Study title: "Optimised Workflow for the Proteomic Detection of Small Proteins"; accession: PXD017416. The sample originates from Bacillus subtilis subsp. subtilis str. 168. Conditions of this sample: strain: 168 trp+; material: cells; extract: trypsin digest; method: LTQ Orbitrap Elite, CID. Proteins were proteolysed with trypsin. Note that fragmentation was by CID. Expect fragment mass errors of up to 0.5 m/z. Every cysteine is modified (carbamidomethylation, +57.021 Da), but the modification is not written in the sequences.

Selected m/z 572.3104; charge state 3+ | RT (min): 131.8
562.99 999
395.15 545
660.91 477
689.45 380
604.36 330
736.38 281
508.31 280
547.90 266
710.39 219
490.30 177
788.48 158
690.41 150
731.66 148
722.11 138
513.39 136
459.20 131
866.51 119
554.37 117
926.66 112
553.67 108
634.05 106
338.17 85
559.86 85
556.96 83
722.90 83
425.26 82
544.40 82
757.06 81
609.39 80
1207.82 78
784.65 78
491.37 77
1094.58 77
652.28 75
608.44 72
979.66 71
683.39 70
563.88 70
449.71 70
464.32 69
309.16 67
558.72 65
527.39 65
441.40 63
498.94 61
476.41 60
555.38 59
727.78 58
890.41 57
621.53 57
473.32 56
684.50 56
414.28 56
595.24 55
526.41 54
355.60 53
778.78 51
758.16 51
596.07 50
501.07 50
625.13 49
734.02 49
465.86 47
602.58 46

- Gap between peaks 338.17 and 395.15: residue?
  Between the peaks lies a gap of 56.98, matching glycine (G), for which the residue mass is 57.02.

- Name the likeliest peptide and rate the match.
  1. TFNKDFLIDLIGYR | secure

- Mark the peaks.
  y2+: 338.17
y3+: 395.15
b8++ or y4-H2O+: 490.30
y4+: 508.31
b9++: 547.90
b10++: 604.36
b11++: 660.91
b12++: 689.45
y12++: 734.02
y6+: 736.38
b7+: 866.51
b8+: 979.66
b9+: 1094.58

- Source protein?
  2-oxoglutarate dehydrogenase E1 component (odhA, P23129), residues 448 to 461.

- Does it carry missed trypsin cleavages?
  Yes, 1: after K4.

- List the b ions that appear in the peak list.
  b7, b8, b9, b10, b11 and b12.